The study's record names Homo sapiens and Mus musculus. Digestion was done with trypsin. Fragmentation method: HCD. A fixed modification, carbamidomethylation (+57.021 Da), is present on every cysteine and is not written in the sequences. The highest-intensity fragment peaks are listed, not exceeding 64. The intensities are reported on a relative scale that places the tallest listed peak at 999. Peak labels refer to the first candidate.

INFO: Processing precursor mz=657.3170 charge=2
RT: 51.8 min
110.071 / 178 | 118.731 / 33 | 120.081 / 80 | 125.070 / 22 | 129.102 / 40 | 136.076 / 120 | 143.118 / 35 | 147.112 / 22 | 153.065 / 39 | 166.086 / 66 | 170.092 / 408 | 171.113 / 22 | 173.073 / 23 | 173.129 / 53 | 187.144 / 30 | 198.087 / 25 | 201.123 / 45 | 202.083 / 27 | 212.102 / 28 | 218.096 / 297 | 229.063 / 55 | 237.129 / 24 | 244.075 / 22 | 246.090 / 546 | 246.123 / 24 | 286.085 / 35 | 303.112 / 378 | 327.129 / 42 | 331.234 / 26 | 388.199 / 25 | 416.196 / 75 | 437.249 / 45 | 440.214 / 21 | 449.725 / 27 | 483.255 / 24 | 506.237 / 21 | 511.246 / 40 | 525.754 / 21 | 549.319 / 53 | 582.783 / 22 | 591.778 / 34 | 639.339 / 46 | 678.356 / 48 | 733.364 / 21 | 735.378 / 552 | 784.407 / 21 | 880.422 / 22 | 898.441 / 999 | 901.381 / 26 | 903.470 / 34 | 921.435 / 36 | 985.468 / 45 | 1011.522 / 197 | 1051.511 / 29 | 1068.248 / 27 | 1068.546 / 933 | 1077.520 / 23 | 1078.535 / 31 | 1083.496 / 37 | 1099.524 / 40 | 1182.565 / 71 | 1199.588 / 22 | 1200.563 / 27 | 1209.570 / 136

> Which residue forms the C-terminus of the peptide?
Phenylalanine (F)

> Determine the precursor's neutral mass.
1312.619 Da, i.e. (m/z − 1.00728) × 2.

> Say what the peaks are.
166.086 (y1 +F), 549.319 (y5), 678.356 (y6 +E), 735.378 (y7 +G), 898.441 (y8 +Y), 449.725 (y8++), 1011.522 (y9 +L), 1068.546 (y10 +G), 1199.588 (y11 +M), 246.090 (b2 +NM), 303.112 (b3 +G), 416.196 (b4 +L), 1077.520 (b10), 1051.511 (y10-NH3), 1182.565 (y11-NH3), 229.063 (b2-NH3), 286.085 (b3-NH3), 218.096 (a2), 388.199 (a4), 143.118 (int. GL-CO), 171.113 (int. GL), 506.237 (int. YGER), 120.081 (Imm-F), 136.076 (Imm-Y)

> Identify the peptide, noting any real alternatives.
{"NMGLYGERVGAF": 0.99}

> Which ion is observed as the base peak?
m/z 898.441 is due to y8, that is, the last 8 residues (YGERVGAF), charge 1+.

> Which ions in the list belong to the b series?
b2, b3, b4 and b10.